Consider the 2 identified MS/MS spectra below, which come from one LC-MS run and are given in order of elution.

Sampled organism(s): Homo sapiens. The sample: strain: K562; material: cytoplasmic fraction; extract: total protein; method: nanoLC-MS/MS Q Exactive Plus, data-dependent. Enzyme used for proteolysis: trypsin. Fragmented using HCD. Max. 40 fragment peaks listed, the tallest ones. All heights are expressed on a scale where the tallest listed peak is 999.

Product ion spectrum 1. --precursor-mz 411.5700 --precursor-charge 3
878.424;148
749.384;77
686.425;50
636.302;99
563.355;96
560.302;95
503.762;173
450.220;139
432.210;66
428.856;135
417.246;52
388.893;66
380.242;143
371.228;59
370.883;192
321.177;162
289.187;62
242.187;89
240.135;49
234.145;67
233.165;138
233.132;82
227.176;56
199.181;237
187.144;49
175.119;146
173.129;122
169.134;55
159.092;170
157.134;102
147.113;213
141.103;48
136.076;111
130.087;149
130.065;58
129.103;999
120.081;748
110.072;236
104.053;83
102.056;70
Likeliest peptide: LLKELWESSK, secure
Ion assignments: imm. E (102.06), y1-H2O (129.10), y1-NH3 (130.09), y1 (147.11), imm. W (159.09), b3-H2O²⁺ (169.13), a2 (199.18), b2 (227.18), y2 (234.15), y3 (321.18), internal LKE (371.23), y4-H2O (432.21), y4 (450.22), y8²⁺ (503.76), y9²⁺ (560.30), y5 (636.30), y6 (749.38), y7 (878.42)

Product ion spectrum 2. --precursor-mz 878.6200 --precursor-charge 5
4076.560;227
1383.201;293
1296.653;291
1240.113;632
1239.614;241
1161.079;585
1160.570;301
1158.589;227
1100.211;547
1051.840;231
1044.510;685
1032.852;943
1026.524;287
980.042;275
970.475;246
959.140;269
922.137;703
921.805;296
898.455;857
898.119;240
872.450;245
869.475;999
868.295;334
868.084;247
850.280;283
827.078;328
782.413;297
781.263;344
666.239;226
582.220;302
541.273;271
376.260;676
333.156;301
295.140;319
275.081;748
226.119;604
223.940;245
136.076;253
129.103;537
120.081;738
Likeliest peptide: C[+57.0215]NPYMDSPQSIGFQATISAPHMHAYALELLFDQLHEGAK selected as M+1, probable
Ion assignments: imm. F (120.08), y1-H2O (129.10), imm. Y (136.08), b2 (275.08), internal GFQ (333.16), y5 (541.27), b5 (666.24), b6 (781.26), y7 (782.41), b7-H2O (850.28), b7 (868.30), y24³⁺ (898.12), y24³⁺ iso1 (898.46), y25³⁺ (921.81), y25³⁺ iso1 (922.14), y9 (1044.51), y20²⁺ (1160.57), y20²⁺ iso1 (1161.08), y22²⁺ (1239.61), y22²⁺ iso1 (1240.11)